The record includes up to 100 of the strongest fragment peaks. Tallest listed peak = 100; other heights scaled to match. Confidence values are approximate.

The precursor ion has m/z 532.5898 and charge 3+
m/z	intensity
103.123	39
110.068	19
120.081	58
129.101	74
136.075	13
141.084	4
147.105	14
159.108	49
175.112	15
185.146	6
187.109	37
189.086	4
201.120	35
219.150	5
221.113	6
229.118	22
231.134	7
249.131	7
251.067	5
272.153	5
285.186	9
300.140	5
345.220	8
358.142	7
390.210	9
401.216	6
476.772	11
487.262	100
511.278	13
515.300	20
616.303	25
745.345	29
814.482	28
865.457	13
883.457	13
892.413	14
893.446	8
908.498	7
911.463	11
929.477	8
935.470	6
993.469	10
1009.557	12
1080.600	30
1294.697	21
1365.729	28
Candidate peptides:
1) SVVSTETFEEPSQR - 0.99
Modified residues: none; Molecular formula: C67H106N18O27; Calculated monoisotopic mass: 1594.7475 Da; Bonds covered: 7 of 13; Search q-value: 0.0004; Stretches of unproven order: S1-V2, V3-E6, S12-R14
Peak annotations: 390.210 y3, 487.262 y4, 616.303 y5, 745.345 y6, 892.413 y7, 993.469 y8, 187.109 b2, 300.140 y5-NH3^2, 120.081 F immonium

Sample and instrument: Protein digestion was performed with trypsin.